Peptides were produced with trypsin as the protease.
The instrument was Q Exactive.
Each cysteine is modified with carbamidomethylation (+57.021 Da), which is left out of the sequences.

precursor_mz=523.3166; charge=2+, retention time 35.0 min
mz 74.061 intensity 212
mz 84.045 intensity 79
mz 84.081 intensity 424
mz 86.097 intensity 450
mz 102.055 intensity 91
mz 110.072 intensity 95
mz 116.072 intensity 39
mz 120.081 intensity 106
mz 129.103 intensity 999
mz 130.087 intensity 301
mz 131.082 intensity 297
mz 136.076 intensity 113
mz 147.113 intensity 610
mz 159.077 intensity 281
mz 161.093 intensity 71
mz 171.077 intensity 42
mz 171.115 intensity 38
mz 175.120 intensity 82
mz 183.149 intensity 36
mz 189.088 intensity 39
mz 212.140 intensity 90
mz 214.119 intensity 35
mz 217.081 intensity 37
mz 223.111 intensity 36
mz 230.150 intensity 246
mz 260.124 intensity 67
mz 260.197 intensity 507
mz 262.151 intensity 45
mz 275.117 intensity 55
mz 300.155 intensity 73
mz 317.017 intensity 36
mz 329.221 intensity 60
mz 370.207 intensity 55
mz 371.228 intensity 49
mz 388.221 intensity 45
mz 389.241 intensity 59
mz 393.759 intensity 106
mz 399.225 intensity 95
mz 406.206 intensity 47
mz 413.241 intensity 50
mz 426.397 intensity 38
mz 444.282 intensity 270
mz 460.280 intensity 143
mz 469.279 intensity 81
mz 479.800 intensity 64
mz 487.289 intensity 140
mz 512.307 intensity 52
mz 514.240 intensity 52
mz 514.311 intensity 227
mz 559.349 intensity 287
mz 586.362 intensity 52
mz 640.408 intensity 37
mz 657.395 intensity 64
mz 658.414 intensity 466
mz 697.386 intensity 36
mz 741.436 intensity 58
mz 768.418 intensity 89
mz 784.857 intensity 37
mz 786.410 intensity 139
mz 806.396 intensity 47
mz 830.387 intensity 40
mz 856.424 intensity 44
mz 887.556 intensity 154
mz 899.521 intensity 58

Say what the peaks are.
{"y1-H2O": 129.103, "y1": 147.113, "y2": 260.197, "y6": 658.414, "L/I immonium": 86.097, "K-NH3 immonium": 84.081, "y1-NH3": 130.087, "a2": 131.082, "y5": 559.349, "b2": 159.077, "y8²⁺": 444.282, "int TK": 230.150, "prec-H2O²⁺": 514.311, "T immonium": 74.061, "y8": 887.556, "y4": 460.280, "b5": 487.289, "y7²⁺": 393.759, "int VVAE": 399.225, "E immonium": 102.055, "int TK-H2O": 212.140, "b5-H2O": 469.279, "E-H2O immonium": 84.045, "int VAE": 300.155, "b3": 260.124, "b7": 657.395, "y9²⁺": 479.800, "int TKV": 329.221, "y3": 389.241, "b9": 899.521, "b4-H2O": 370.207, "b6": 586.362, "int VAEI": 413.241, "y3-H2O": 371.228, "b4": 388.221, "int VA": 171.115, "y6-H2O": 640.408}

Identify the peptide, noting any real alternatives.
- SATKVVAEIK [confident, 99%]

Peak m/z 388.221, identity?
Peak at m/z 388.221, assigned b4: the first 4 residues (SATK), charge 1+.

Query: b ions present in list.
b2, b3, b4, b5, b6, b7 and b9.

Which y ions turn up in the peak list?
y1, y2, y3, y4, y5, y6, y7, y8 and y9.